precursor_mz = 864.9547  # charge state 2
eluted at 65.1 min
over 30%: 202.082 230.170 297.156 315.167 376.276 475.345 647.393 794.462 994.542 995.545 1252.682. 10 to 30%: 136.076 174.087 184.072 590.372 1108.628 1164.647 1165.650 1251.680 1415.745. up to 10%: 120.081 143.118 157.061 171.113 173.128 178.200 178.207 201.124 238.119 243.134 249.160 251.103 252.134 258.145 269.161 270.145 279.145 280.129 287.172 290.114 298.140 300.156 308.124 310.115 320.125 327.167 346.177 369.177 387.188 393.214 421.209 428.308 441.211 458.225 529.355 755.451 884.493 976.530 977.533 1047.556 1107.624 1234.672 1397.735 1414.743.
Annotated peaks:
376.276: y1
475.345: y2
590.372: y3
647.393: y4
794.462: y5
994.542: y7
1107.624: y8
1164.647: y9
1251.680: y10
1414.743: y11
202.082: b2
315.167: b3
976.530: y7-H2O
184.072: b2-H2O
297.156: b3-H2O
298.140: b3-NH3
174.087: a2
287.172: a3
143.118: internal-GL-CO
171.113: internal-GL
173.128: internal-SI-CO
201.124: internal-SI
243.134: internal-LE
251.103: internal-YS
258.145: internal-SGL
290.114: internal-YSG-H2O
300.156: internal-GLE
308.124: internal-YSG
320.125: internal-FGD
387.188: internal-SGLE
421.209: internal-IYSG
120.081: immonium F
136.076: immonium Y
230.170: intact tag
995.545: y7 iso1
Call: NSIYSGLEAFGDVK(+229.16)
Confidence: very high, 99%
Formula: C75[13C]4H122N17[15N]O25; Share of listed intensity explained: 75%; Bond coverage: 11 of 13; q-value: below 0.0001; Protein: Hydroxymethylglutaryl-CoA synthase, cytoplasmic (Hmgcs1, Q8JZK9); Position in protein: 292-305; Species: Mus musculus; Precursor neutral mass: 1727.895 Da

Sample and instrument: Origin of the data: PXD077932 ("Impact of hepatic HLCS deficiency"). Organism of origin: Mus musculus. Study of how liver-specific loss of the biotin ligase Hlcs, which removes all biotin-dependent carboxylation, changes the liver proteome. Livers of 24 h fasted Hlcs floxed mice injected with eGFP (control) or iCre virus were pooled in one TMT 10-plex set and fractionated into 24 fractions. Proteolysis: trypsin. Instrument = Orbitrap Fusion Lumos; fragmentation = HCD.